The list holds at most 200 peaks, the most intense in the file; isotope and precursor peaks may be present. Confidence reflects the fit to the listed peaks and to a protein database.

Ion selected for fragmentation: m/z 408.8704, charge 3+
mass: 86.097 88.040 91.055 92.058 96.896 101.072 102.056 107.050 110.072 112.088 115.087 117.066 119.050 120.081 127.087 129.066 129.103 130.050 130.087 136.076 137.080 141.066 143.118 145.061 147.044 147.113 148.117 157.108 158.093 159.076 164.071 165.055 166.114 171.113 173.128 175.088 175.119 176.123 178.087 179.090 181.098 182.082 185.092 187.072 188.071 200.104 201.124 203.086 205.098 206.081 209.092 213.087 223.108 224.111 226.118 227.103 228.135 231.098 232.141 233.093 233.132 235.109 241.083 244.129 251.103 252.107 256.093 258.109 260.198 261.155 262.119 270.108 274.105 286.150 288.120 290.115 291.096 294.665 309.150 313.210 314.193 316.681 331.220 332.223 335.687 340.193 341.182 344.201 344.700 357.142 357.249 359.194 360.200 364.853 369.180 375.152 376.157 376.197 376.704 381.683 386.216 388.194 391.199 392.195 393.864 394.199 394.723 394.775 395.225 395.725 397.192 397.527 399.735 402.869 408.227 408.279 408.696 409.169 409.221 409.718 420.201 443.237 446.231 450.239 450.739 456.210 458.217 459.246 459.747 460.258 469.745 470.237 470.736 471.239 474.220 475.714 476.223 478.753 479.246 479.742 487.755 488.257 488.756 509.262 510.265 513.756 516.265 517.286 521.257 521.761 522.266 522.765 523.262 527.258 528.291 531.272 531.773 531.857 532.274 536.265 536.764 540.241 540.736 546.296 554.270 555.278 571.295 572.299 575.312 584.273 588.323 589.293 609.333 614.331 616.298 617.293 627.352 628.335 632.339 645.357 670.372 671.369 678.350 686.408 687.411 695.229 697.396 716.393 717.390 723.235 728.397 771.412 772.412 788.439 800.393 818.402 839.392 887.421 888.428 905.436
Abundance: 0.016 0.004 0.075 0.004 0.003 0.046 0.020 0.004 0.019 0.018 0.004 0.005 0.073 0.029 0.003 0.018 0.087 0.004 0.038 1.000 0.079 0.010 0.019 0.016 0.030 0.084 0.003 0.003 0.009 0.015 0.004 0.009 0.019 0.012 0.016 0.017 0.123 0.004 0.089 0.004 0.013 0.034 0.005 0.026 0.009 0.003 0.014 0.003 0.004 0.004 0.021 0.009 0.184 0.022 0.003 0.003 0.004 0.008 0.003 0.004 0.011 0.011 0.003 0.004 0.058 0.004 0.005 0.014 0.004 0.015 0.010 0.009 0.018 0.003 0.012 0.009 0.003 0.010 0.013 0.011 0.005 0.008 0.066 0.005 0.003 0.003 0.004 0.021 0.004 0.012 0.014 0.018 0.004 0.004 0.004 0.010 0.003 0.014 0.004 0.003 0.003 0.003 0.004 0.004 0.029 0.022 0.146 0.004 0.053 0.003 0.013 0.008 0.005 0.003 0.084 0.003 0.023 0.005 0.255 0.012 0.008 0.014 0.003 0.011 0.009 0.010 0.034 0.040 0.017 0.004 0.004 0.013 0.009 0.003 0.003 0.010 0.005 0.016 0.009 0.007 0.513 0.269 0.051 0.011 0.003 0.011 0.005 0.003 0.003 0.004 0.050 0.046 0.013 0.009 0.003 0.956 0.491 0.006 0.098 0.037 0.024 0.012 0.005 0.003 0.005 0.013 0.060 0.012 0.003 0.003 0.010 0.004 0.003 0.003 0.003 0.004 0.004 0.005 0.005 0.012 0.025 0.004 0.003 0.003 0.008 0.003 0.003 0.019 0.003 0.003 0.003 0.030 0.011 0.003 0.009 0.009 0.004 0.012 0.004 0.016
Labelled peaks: 175.119 (y1 +R), 331.220 (y2 +R), 166.114 (y2^2+), 588.323 (y4 +QE), 294.665 (y4^2+), 344.201 (y5^2+ +V), 788.439 (y6 +T), 394.723 (y6^2+), 459.246 (y7^2+ +E), 487.755 (y8^2+ +G), 531.272 (y9^2+ +S), 251.103 (b2 +YS), 157.108 (y1-H2O), 158.093 (y1-NH3), 313.210 (y2-H2O), 314.193 (y2-NH3), 443.237 (y3-NH3), 571.295 (y4-NH3), 286.150 (y4-NH3^2+), 335.687 (y5-NH3^2+), 771.412 (y6-NH3), 450.239 (y7-H2O^2+), 478.753 (y8-H2O^2+), 479.246 (y8-NH3^2+), 522.266 (y9-H2O^2+), 233.093 (b2-H2O), 290.115 (b3-H2O), 223.108 (a2), 402.869 (p-H2O^3+), 117.066 (internal SG-CO), 145.061 (internal SG), 159.076 (internal GE-CO), 173.128 (internal TV-CO), 187.072 (internal GE), 201.124 (internal TV), 213.087 (internal ET-H2O), 228.135 (internal VQ), 231.098 (internal ET), 256.093 (internal SGE-H2O), 258.109 (internal QE), 270.108 (internal GET-H2O), 274.105 (internal SGE), 288.120 (internal GET), 375.152 (internal SGET), 101.072 (imm Q), 102.056 (imm E), 112.088 (imm R-NH3), 136.076 (imm Y), 137.080 (imm Y isotope), 176.123 (y1 isotope), 224.111 (a2 isotope), 252.107 (b2 isotope), 332.223 (y2 isotope), 344.700 (y5^2+ isotope), 376.157 (internal SGET isotope), 395.225 (y6^2+ isotope), 395.725 (y6^2+ 2nd isotope), 450.739 (y7-H2O^2+ isotope), 459.747 (y7^2+ isotope), 488.257 (y8^2+ isotope), 488.756 (y8^2+ 2nd isotope), 522.765 (y9-H2O^2+ isotope), 531.773 (y9^2+ isotope), 532.274 (y9^2+ 2nd isotope), 572.299 (y4-NH3 isotope), 772.412 (y6-NH3 isotope)
Interpretation: YSGETVQERR, probability 0.99
Elemental formula: C50H81N17O19
Calculated mass: 1223.5895 Da
Error: -0.1 ppm
Backbone bonds with an ion: 8 of 9
Taxon: Mus musculus
Neutral mass: 1223.589 Da
Stretches of unproven order: Q7-E8

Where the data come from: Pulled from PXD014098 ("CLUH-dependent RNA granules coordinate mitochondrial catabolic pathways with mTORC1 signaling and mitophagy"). Sample source (organism): Mus musculus. Sample conditions: material: primary hepatocytes; genotype: liver-specific Cluh knockout. Protease used: trypsin. Acquisition: HCD on Q Exactive.